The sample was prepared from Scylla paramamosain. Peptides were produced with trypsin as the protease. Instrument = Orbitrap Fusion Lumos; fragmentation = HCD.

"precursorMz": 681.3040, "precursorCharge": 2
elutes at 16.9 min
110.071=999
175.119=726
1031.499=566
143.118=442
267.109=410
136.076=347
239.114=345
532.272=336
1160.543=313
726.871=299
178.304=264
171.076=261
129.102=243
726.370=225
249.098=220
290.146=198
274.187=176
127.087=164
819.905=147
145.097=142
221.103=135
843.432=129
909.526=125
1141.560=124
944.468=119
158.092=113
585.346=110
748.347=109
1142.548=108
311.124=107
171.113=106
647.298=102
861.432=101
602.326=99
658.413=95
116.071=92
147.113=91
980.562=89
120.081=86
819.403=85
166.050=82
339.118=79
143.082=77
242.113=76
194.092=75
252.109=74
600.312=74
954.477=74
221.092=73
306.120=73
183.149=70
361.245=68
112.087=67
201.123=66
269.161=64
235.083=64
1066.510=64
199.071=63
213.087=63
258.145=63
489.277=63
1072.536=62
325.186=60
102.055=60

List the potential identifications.
HESM(+15.99)LTDLEDR, probability 0.99

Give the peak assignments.
175.12 -> y1 +R | 290.15 -> y2 +D | 532.27 -> y4 +LE | 647.30 -> y5 +D | 748.35 -> y6 +T | 861.43 -> y7 +L | 267.11 -> b2 +HE | 158.09 -> y1-NH3 | 944.47 -> y8-CH4SO | 1031.50 -> y9-CH4SO | 1160.54 -> y10-CH4SO | 249.10 -> b2-H2O | 239.11 -> a2 | 102.06 -> immonium E | 110.07 -> immonium H | 112.09 -> immonium R-NH3

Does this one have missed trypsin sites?
None present.

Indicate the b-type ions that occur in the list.
b2.

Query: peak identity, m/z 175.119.
The signal at m/z 175.119 corresponds to y1, namely the last residue (R), charge 1+.

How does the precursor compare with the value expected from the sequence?
The expected m/z is 681.3037, making the error +0.4 ppm.